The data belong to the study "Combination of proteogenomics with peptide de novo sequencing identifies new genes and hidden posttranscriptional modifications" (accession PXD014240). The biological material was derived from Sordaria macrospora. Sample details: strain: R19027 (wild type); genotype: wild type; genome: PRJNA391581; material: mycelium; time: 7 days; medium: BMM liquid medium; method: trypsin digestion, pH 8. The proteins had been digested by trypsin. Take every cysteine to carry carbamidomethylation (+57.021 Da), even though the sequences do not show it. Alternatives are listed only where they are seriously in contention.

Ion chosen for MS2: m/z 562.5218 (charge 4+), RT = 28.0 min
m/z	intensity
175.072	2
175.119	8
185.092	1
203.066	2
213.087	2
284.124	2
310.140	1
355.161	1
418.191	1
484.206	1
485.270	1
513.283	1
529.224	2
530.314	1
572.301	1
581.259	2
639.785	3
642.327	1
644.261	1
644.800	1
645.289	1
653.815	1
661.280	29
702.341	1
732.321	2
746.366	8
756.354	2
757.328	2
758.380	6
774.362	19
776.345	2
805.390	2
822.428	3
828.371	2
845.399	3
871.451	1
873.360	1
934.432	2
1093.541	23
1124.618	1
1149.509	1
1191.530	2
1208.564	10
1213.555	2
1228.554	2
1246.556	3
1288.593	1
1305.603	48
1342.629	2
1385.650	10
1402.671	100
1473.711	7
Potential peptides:
* DSSKENIAPPDAAEYEAQRR, probability 99%
PTMs: none; Calculated mass: 2246.0564 Da; Precursor error: +0.8 ppm; Matched intensity: 76%; Bonds covered: 10 of 19; From protein: Spindle assembly checkpoint component MAD1 (SMACR_01182, A0A8S8ZX44); Organism: Sordaria macrospora; Measured neutral mass: 2246.058 Da; Residues the ladder does not order: D1-S2, S3-K4, E5-N6, A12-E14, Y15-E16, A17-R19
Identified fragments:
1402.671: y12
661.280: b6
1093.541: y9
774.362: b7
1208.564: y10
1385.650: y12-NH3
746.366: a7
175.119: y1
1473.711: y13
822.428: y6
845.399: b8
175.072: a2
1191.530: y10-NH3
529.224: b5-H2O
757.328: b7-NH3
284.124: internal PDA
805.390: y6-NH3
213.087: internal PD
581.259: internal PPDAAE
756.354: b7-H2O
934.432: y7-NH3
828.371: b8-NH3
203.066: b2
644.800: y11-NH3++
355.161: internal PDAA
530.314: y4
310.140: internal PPD
1288.593: y11-NH3
642.327: y5-NH3
513.283: y4-NH3
418.191: b4
485.270: internal KENI
185.092: internal PD-CO
484.206: internal PDAAE